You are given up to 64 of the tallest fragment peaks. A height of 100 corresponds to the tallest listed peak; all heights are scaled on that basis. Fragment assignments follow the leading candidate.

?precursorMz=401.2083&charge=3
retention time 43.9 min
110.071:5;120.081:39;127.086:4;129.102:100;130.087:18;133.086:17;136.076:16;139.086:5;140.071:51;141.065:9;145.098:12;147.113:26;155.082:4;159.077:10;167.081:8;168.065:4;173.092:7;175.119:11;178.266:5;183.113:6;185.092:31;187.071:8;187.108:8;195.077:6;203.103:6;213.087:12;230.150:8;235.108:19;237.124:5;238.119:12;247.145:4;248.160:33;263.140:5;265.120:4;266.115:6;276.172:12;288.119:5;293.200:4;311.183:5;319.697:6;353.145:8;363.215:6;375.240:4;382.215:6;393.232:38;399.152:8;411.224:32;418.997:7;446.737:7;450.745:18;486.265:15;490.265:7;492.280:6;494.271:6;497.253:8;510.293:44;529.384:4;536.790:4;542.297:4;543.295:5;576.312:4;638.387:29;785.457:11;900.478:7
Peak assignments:
y1 +K	147.113
y2 +T	248.160
y3 +Y	411.224
y4 +V	510.293
y5 +K	638.387
y5 2+	319.697
y6 +F	785.457
y6 2+	393.232
y7 +D	900.478
y7 2+	450.745
y8 2+ +A	486.265
y9 2+ +T	536.790
y1-H2O	129.102
y1-NH3	130.087
y2-H2O	230.150
y4-H2O	492.280
y5-NH3 2+	311.183
b2-H2O	213.087
b4-H2O	399.152
a2	203.103
int TA-CO	145.098
int TA-H2O	155.082
int AD-CO	159.077
int TA	173.092
int AD	187.071
int YT-CO	237.124
int VY	263.140
int YT	265.120
int FK	276.172
int TAD	288.119
int FKV	375.240
int DFKV	490.265
imm F	120.081
imm Y	136.076
Putative IDs:
1. ETADFKVYTK (prob. 99%)
Mods: none | Chemical formula: C55H84N12O18 | Precursor mass error: +0.3 ppm | Backbone bonds with an ion: 9 of 9 | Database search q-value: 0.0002 | Species: Homo sapiens

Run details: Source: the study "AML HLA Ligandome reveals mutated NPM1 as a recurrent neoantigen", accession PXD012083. Organism(s): Homo sapiens. Conditions of this sample: clinical group: acute myeloid leukemia; extract: HLA-bound peptides (immunoprecipitation). These are peptides measured without any protease digest. Precursor fragmentation: HCD.